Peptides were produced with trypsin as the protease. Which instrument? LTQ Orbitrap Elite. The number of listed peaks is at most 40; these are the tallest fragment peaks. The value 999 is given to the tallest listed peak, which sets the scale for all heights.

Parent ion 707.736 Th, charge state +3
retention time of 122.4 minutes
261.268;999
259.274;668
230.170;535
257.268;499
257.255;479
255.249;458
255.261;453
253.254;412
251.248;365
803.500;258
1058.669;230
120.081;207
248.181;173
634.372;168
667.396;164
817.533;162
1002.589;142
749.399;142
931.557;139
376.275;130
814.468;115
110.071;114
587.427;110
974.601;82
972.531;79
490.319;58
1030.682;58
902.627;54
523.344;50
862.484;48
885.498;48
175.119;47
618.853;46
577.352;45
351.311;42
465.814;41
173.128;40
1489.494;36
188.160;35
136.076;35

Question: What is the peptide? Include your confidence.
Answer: (tmt)-K(tmt)TDQAFSAFGSFK(tmt), 99%

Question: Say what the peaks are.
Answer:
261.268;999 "unknown"
259.274;668 "unknown"
230.170;535 "cleaved tag"
257.268;499 "unknown"
257.255;479 "unknown"
255.249;458 "unknown"
255.261;453 "unknown"
253.254;412 "unknown"
251.248;365 "unknown"
803.500;258 "b3"
1058.669;230 "unknown"
120.081;207 "imm. F"
248.181;173 "unknown"
634.372;168 "unknown"
667.396;164 "y4"
817.533;162 "unknown"
1002.589;142 "b5"
749.399;142 "unknown"
931.557;139 "b4"
376.275;130 "y1"
814.468;115 "y5"
110.071;114 "unknown"
587.427;110 "b1"
974.601;82 "a5"
972.531;79 "y7"
490.319;58 "unknown"
1030.682;58 "unknown"
902.627;54 "unknown"
523.344;50 "y2"
862.484;48 "unknown"
885.498;48 "y6"
175.119;47 "unknown"
618.853;46 "b7^2+"
577.352;45 "unknown"
351.311;42 "unknown"
465.814;41 "unknown"
173.128;40 "unknown"
1489.494;36 "unknown"
188.160;35 "unknown"
136.076;35 "unknown"

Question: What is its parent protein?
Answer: Uncharacterized protein (MGAL_10B092341B, A0A8B6GRI6), residues 376 to 388.

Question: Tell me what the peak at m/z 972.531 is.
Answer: You are looking at y7 at m/z 972.531, which corresponds to the last 7 residues (SAFGSFK), charge 1+.

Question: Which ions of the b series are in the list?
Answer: b1, b3, b4, b5 and b7.

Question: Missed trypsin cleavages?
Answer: missed=1; after K1.